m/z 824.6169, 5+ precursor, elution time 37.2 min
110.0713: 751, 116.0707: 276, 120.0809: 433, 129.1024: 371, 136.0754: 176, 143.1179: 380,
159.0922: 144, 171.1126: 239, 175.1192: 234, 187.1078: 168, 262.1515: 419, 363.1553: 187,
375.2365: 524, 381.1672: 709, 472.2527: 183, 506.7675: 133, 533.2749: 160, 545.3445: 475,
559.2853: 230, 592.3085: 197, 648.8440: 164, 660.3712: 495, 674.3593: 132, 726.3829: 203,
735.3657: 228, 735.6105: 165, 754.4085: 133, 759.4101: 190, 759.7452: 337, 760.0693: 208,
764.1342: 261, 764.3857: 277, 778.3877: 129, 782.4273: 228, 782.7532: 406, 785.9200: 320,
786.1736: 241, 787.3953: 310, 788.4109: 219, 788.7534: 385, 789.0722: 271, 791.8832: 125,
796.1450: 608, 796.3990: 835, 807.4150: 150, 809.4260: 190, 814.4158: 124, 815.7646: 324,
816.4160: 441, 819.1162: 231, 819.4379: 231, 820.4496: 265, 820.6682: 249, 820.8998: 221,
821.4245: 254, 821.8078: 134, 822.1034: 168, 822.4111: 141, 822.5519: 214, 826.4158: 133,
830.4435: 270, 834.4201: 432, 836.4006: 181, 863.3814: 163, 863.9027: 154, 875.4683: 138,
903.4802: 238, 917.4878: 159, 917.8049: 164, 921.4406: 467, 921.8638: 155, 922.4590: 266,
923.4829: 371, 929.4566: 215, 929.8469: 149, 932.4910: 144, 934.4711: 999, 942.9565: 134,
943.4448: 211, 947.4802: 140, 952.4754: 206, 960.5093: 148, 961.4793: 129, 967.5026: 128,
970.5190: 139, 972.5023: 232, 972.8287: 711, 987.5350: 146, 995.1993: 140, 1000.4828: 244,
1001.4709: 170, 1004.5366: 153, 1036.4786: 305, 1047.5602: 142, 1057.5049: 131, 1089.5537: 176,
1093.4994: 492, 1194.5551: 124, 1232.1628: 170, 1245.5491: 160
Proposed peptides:
* AVTAALAKIAEAEHEKGNPFQVSVFTGASTGDSC(+71.04)DGILSR - 40%
Precursor neutral mass: 4118.048 Da
Explained peaks: 175.1192 [y1], 262.1515 [y2], 375.2365 [y3], 545.3445 [y5], 660.3712 [y6], 834.4201 [y7], 921.4406 [y8], 1036.4786 [y9], 1093.4994 [y10], 1194.5551 [y11], 171.1126 [b2], 726.3829 [b21^3], 759.4101 [b22^3], 788.4109 [b23^3], 816.4160 [y7-H2O], 143.1179 [a2], 559.2853 [PFQVS internal], 110.0713 [imm H], 120.0809 [imm F], 759.7452 [b22^3 13C]

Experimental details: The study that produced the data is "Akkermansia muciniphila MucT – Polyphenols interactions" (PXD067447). Source organism: Akkermansia muciniphila ATCC BAA-835. The sample: strain: MucT (ATCC BAA-835); material: cells; medium: basal medium; treatment: vehicle control; time: 21 h. Peptides were produced with trypsin as the protease. MS instrument: Orbitrap Exploris 480 | fragmentation: HCD.